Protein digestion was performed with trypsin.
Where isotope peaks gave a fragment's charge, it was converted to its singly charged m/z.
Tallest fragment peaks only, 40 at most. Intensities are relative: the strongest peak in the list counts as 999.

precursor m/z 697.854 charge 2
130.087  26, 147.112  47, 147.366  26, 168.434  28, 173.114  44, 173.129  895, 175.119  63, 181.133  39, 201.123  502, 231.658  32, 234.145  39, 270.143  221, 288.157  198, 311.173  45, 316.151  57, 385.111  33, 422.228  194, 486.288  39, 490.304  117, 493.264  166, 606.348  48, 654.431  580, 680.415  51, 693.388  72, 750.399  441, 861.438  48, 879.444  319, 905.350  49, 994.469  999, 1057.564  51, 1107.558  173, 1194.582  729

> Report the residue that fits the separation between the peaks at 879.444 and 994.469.
Subtraction gives 115.025, which matches the residue mass of aspartate (D) (115.027).

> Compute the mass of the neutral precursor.
The expression (m/z − 1.00728) × 2 evaluates to 1393.693 Da.

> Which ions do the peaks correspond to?
147.112 = y(1) +K | 234.145 = y(2) +S | 422.228 = y(4) +ST | 493.264 = y(5) +A | 606.348 = y(6) +L | 693.388 = y(7) +S | 750.399 = y(8) +G | 879.444 = y(9) +E | 994.469 = y(10) +D | 1107.558 = y(11) +L | 1194.582 = y(12) +S | 201.123 = b(2) +SL | 288.157 = b(3) +S | 130.087 = y(1)-NH3 | 861.438 = y(9)-H2O | 270.143 = b(3)-H2O | 173.129 = a(2) | 316.151 = internal SLD

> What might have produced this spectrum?
SLSLDEGSLASTSK
Match confidence: confident

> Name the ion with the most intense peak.
Ion: y(10). m/z: 994.469. Corresponds to the last 10 residues (DEGSLASTSK), charge 1+.